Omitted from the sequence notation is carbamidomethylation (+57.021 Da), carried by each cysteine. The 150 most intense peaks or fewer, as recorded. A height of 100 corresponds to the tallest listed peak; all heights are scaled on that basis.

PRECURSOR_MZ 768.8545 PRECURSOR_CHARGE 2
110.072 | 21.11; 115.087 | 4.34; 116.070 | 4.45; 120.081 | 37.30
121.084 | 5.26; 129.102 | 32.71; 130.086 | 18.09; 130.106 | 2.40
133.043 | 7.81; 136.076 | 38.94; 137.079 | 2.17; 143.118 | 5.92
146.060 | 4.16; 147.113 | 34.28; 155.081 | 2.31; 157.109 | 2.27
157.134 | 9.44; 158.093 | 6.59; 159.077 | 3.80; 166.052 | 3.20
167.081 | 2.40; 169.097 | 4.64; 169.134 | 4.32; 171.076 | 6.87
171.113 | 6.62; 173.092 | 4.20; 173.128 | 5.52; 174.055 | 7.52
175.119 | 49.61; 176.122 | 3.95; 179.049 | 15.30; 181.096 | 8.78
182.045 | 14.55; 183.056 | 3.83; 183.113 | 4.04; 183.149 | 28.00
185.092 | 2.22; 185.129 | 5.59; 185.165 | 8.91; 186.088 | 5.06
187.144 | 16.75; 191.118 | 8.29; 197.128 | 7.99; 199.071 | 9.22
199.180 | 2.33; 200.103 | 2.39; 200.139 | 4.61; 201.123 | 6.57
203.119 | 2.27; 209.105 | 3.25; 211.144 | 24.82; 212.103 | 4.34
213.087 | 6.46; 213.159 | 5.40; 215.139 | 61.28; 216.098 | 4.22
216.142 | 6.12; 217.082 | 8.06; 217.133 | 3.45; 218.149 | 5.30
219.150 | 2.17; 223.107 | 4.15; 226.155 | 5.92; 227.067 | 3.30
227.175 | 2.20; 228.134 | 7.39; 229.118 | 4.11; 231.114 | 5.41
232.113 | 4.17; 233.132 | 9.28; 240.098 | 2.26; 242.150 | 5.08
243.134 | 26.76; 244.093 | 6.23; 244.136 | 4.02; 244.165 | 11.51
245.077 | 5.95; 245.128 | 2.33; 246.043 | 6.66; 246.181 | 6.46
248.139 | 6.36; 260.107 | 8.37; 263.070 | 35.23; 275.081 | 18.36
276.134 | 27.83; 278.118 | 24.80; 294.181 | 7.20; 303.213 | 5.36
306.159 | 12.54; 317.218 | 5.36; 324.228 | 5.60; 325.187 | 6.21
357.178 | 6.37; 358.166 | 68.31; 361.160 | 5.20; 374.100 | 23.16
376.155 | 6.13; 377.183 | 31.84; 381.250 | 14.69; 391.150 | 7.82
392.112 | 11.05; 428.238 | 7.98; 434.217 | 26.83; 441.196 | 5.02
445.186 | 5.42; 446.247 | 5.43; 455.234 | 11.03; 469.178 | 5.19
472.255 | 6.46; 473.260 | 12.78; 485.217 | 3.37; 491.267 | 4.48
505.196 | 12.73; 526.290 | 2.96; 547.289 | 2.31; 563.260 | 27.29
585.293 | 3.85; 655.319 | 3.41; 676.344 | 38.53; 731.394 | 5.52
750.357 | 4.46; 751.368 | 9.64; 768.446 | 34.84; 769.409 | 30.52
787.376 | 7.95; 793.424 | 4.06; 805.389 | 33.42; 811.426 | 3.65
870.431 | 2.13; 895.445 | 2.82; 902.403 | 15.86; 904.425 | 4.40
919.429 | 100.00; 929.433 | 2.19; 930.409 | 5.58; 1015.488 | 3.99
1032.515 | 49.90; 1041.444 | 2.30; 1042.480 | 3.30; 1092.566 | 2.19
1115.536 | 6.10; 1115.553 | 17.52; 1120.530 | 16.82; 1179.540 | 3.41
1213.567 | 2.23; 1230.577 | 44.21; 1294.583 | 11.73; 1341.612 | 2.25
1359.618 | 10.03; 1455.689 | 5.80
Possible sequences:
#1 IEDM(+15.99)INELEQMR | 0.99
Modifications: oxidation on M4 | Precursor error: -1.0 ppm | Matched intensity: 36% | Bonds covered: 10 of 11 | Residues whose order the peaks leave open: I1-E2
Annotation: 157.109: y1-18 | 158.093: y1-17 | 175.119: y1 | 176.122: y1 M+1 | 215.139: a2 | 216.142: a2 M+1 | 243.134: b2 | 244.136: b2 M+1 | 306.159: y2 | 357.178: INE internal | 374.100: EDM(+15.99)-18 internal | 376.155: DM(+15.99)I internal | 392.112: EDM(+15.99) internal | 434.217: y3 | 441.196: b4-64 | 505.196: b4 | 563.260: y4 | 676.344: y5 | 787.376: y6-18 | 805.389: y6 | 902.403: y7-17 | 919.429: y7 | 1015.488: y8-17 | 1032.515: y8 | 1115.553: y9-64 | 1179.540: y9 | 1230.577: y10-64 | 1294.583: y10 | 1359.618: y11-64

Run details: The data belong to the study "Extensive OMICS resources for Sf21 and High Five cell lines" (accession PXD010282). The study covers Spodoptera frugiperda and Trichoplusia ni. The sample: strain: Sf21; material: cells; extract: tryptic peptides, high pH reversed-phase prefractionated; method: MaxQuant Andromeda peak list, HCD FTMS. Enzymatic digestion was performed using trypsin. Fragments with a clear isotope pattern were recalculated as singly charged ions.